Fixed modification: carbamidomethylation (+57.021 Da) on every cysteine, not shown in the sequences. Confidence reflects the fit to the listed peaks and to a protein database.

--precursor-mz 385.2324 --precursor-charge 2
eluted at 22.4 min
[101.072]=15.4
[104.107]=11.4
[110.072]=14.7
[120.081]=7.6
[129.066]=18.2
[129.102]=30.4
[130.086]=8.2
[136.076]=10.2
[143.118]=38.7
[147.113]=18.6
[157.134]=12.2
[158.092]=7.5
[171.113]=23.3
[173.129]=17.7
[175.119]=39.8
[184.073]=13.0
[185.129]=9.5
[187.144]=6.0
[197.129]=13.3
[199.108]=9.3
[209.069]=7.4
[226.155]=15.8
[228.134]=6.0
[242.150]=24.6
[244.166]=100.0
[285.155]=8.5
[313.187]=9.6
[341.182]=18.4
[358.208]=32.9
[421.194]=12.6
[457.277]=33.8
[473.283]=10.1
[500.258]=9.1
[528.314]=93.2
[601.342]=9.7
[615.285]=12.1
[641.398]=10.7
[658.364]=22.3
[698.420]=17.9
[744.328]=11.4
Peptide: AGLAVNPK - 0.99
Molecular formula: C34H60N10O10 | Backbone bonds with an ion: 7 of 7 | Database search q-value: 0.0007 | Observed mass: 768.450 Da | Order taken from the database: none
Labelled peaks:
mz,ion
101.07,a_2
129.07,b_2
129.10,y_1-H2O
130.09,y_1-NH3
143.12,GL-CO internal
147.11,y_1
157.13,LA-CO internal
171.11,GL internal
185.13,LA internal
226.16,y_2-H2O
242.15,b_3
244.17,y_2
285.16,AVN internal
313.19,b_4
341.18,y_3-NH3
358.21,y_3
457.28,y_4
528.31,y_5
641.40,y_6
698.42,y_7

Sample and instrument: Species sampled: Macrostomum lignano. The sample: strain: DV1. Protease: trypsin. MS2 spectra: HCD, acquired on Q Exactive.